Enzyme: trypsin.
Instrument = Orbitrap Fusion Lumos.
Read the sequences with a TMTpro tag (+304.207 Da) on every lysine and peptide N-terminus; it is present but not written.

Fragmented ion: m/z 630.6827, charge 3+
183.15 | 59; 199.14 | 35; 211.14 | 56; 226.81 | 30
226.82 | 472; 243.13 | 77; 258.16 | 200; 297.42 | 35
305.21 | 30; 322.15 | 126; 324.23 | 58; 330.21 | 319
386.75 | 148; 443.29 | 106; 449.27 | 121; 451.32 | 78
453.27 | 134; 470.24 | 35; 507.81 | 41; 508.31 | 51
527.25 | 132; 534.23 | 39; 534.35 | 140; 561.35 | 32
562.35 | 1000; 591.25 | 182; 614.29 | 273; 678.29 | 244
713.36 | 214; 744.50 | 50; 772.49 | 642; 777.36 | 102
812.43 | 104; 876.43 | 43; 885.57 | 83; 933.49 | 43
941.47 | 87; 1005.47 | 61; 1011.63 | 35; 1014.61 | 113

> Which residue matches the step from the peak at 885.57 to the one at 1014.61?
Gap: 129.04 | Match: glutamate (E) | Residue mass: 129.04

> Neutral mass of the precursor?
1889.026 Da, i.e. (m/z − 1.00728) × 3.

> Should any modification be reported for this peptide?
Yes. Modification(s): oxidation on M14.

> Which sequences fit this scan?
SGIPLLEVVSGPDM[Oxidation]R
Certainty: secure, 99%
Not ruled out: none

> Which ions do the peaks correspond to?
183.15 int(IP-CO)
199.14 int(VV)
211.14 int(IP)
243.13 int(LE)
258.16 y2-CH4SO
305.21 whole tag
322.15 y2
324.23 int(IPL)
449.27 b2
453.27 int(PLLE)
470.24 y4-CH4SO
527.25 y5-CH4SO
534.23 y4
534.35 a3
562.35 b3
591.25 y5
614.29 y6-CH4SO
678.29 y6
713.36 y7-CH4SO
744.50 a5
772.49 b5
777.36 y7
812.43 y8-CH4SO
876.43 y8
885.57 b6
941.47 y9-CH4SO
1005.47 y9
1014.61 b7

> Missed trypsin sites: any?
No, none.

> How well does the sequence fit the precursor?
Error +0.5 ppm vs. calculated m/z 630.6824.